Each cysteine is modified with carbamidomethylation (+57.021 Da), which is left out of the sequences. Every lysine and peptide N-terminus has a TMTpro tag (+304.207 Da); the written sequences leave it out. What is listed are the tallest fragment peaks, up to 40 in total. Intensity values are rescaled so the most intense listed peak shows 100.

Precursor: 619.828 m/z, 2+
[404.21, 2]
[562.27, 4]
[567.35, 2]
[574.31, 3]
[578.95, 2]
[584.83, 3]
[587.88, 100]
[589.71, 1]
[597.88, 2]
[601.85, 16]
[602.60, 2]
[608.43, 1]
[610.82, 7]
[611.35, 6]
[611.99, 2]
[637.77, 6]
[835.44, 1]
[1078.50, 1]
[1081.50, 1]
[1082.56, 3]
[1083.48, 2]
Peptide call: VGM[+15.9949]GASSPGR
Reliability: 90%
Next best: none found
PTMs: oxidation on M3
Theoretical neutral mass: 1237.6410 Da
Explained intensity: 6%
Observed mass: 1237.641 Da
Residues the ladder does not order: V1-M3, A5-R10
Interpreted peaks: {"574.31": "y6", "608.43": "b3 +VGM[+15.9949]", "610.82": "precursor-H2O 2+"}

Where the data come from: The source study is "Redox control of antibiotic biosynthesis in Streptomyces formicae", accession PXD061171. Sample origin: Streptomyces formicae. The sample: material: whole-cell biomass; medium: SFM agar; time: 5 days growth. Digestion was done with trypsin. Acquisition details: instrument Orbitrap Eclipse, fragmentation CID. Fragment m/z values are accurate only to about 0.5.